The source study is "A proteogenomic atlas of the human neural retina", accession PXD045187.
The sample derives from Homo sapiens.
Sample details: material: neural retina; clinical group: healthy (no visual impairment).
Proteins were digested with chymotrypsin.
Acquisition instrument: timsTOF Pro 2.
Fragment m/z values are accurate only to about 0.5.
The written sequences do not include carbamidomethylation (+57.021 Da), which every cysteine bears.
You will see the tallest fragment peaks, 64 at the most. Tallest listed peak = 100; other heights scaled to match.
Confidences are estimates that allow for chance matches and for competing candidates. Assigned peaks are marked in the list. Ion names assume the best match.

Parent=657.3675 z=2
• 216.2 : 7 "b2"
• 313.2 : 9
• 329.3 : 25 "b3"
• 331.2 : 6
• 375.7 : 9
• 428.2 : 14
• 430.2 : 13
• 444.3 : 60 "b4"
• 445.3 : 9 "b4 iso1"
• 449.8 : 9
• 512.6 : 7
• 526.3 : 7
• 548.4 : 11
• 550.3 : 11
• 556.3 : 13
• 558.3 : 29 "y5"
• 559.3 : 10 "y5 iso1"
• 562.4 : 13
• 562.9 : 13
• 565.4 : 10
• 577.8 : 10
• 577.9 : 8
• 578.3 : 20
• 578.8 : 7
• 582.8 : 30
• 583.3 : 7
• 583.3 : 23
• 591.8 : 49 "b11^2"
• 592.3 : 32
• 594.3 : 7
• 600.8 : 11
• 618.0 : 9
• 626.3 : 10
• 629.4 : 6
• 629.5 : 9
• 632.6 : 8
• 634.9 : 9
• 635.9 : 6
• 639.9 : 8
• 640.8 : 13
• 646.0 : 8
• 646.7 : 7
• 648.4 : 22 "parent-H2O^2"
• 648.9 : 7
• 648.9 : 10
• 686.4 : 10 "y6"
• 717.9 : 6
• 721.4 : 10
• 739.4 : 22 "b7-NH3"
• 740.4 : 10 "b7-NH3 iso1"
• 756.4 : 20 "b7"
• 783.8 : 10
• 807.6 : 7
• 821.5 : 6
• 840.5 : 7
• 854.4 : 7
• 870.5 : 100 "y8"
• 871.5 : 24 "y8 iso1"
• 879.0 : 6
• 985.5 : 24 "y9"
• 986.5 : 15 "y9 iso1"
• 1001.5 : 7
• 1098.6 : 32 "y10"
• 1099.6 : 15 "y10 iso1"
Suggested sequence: SKIDPSKPESIL (near certain, 99%)
Modified residues: none | Explained intensity: 50% | Backbone bonds with an ion: 6 of 11 | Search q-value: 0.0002